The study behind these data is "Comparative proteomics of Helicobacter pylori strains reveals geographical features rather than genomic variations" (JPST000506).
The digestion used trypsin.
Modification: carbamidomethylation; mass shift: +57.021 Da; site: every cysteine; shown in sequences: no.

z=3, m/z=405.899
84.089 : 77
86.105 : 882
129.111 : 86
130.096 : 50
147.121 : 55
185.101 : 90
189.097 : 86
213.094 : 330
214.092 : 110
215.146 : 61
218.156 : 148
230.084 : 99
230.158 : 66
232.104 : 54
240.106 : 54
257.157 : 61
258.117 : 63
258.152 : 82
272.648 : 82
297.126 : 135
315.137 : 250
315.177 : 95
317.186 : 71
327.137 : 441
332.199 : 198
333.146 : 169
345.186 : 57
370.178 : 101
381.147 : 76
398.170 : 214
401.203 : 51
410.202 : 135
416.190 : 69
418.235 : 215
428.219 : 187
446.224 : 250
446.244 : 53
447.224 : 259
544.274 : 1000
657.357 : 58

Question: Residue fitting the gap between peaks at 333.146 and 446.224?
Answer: The step is 113.078; leucine or isoleucine (L/I) has residue mass 113.084 and matches it.

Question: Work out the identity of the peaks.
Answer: y3 +NAK = 332.199, y4 +D = 447.224, y5 +P = 544.274, y6 +I = 657.357, b4 = 333.146, b5 +I = 446.224, b4-H2O = 315.137, b5-H2O = 428.219, a5 = 418.235, PDNA internal = 398.170

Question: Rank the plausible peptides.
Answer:
1. TSSGIIIPDNAK 99%

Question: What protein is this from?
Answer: Co-chaperonin GroES (groES, P0A0R3, Helicobacter pylori), residues 21 to 32.

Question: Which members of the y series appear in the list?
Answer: y3, y4, y5 and y6.

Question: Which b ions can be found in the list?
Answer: b4 and b5.

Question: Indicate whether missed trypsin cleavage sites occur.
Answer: No, none.